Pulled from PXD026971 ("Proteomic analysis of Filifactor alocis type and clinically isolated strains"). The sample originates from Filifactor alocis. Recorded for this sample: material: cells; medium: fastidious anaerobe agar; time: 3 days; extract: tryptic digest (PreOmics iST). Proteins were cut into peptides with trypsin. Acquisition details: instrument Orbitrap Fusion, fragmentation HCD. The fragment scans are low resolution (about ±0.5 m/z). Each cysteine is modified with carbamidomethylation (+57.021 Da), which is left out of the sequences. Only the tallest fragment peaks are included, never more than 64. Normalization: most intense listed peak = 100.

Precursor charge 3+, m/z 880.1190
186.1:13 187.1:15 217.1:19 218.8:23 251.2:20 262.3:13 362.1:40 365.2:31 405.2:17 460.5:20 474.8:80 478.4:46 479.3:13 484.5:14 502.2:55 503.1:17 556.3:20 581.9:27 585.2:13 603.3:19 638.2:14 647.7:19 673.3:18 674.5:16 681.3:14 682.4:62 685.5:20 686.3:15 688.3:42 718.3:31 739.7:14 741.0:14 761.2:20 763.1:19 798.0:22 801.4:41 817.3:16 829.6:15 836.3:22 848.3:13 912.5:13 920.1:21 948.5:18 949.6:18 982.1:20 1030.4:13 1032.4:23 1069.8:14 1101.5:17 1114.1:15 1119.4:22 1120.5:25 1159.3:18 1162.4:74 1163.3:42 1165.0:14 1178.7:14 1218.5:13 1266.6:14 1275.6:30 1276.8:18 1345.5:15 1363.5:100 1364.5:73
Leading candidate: IHNIPLIM[Oxidation]VDIPFSNTVDTPEEK (99%)
Modified residues: oxidation on M8 | Calculated mass: 2637.3360 Da | Backbone bonds with an ion: 16 of 22 | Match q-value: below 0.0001 | From protein: R-phenyllactate dehydratase, medium subunit (fldB, D6GTN5) | Order not shown by the fragments: I1-H2, P5-L6, V9-D10, N15-T16, E21-K23
Peak identities:
- 405.2: y3 +EEK
- 502.2: y4 +P
- 603.3: y5 +T
- 718.3: y6 +D
- 817.3: y7 +V
- 1032.4: y9 +NT
- 1119.4: y10 +S
- 1266.6: y11 +F
- 1363.5: y12 +P
- 682.4: y12^2
- 251.2: b2 +IH
- 365.2: b3 +N
- 478.4: b4 +I
- 688.3: b6 +PL
- 801.4: b7 +I
- 948.5: b8 +M[Oxidation]
- 474.8: b8^2
- 1162.4: b10 +VD
- 581.9: b10^2
- 1275.6: b11 +I
- 638.2: b11^2
- 585.2: y5-18
- 1101.5: y10-18
- 1030.4: b9-17
- 479.3: b4 13C
- 503.1: y4 13C
- 1163.3: b10 13C
- 1364.5: y12 13C